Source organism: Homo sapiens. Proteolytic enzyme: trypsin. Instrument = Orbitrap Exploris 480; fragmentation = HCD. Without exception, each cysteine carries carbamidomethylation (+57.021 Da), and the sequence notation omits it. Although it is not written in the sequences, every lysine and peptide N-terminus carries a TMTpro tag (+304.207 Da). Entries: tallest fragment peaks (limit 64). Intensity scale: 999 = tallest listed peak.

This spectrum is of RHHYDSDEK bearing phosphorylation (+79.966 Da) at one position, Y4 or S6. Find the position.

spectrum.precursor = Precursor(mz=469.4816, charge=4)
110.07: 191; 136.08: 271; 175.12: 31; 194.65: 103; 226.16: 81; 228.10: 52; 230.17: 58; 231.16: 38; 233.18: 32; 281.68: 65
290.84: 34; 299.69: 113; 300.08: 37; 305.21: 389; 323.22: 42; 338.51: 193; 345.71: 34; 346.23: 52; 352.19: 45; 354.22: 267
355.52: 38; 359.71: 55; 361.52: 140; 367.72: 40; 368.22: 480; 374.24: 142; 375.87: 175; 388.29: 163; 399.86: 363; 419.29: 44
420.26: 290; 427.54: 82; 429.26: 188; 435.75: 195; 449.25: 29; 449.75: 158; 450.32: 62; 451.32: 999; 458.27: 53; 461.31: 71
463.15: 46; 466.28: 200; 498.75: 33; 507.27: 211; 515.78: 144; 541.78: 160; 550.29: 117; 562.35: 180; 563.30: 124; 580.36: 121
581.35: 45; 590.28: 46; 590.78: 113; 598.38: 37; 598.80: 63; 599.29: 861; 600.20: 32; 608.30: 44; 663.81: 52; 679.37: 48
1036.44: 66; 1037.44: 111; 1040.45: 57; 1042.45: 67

The site is S6, and the peptide is written RHHYDS(ph)DEK. S6, not Y4, is consistent with b5 3+ at 338.51, b4 2+ at 449.75 and b5 2+ at 507.27.

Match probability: 0.99
Fragment matches:
110.07: imm. H
136.08: imm. Y
226.16: y1 2+
231.16: b1 2+
281.68: y2-H2O 2+
299.69: b2 2+
305.21: whole tag
338.51: b5 3+
359.71: b3-NH3 2+
368.22: b3 2+
449.75: b4 2+
451.32: y1
461.31: b1
498.75: b5-NH3 2+
507.27: b5 2+
541.78: b6-H3PO4 2+
562.35: y2-H2O
580.36: y2
581.35: b2-NH3
590.28: y7-H3PO4 2+
598.38: b2
599.29: b7-H3PO4 2+
663.81: b8-H3PO4 2+